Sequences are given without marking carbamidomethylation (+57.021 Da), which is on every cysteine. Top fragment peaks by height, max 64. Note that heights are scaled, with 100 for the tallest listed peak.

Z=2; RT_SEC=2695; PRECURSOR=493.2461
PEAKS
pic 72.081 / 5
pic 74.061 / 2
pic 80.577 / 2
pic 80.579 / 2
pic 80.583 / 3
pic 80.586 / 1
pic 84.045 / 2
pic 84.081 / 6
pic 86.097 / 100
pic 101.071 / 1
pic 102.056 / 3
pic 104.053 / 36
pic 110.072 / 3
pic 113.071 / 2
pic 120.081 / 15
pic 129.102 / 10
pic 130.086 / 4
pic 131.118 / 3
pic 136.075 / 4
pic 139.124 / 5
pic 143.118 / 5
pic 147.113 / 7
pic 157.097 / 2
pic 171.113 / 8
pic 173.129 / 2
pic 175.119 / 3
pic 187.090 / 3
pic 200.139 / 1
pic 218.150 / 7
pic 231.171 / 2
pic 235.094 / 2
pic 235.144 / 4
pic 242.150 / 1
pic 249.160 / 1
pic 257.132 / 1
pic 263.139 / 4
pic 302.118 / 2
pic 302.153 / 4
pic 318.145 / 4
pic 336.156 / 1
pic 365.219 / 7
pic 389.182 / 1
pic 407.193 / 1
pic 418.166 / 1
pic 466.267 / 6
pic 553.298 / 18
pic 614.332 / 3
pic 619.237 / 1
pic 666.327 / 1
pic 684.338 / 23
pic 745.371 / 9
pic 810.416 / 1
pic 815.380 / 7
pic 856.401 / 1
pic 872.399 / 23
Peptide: LGMMSTFAK
Certainty: very strong
Mods: none | Mass error: +0.4 ppm | Share of listed intensity explained: 79% | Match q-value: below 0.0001 | Source protein: Dihydrolipoyllysine-residue succinyltransferase component of 2-oxoglutarate dehydrogenase complex, mitochondrial (A0A3Q0KJW2) | Protein positions: 251-259 | Species: Schistosoma mansoni
Ions assigned:
  86.097 Imm-L/I
  104.053 Imm-M
  684.338 y6+
  872.399 y8+
  553.298 y5+
  120.081 Imm-F
  129.102 y1-H2O+
  171.113 b2+
  365.219 y3+
  815.380 y7+
  218.150 y2+
  147.113 y1+
  84.081 Imm-K-NH3
  466.267 y4+
  143.118 a2+
  130.086 y1-NH3+
  318.145 internal-STF-H2O
  302.153 b3+
  74.061 Imm-T
  200.139 y2-H2O+
  407.193 internal-STFA
  336.156 internal-STF
  666.327 y6-H2O+

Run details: The sample analysed here came from Schistosoma mansoni. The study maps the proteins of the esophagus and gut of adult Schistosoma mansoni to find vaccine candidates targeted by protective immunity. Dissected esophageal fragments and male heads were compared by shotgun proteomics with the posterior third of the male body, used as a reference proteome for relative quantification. Experimental condition: material: esophageal fragment; time: adult, 45 days after mouse infection. The digesting enzyme was trypsin.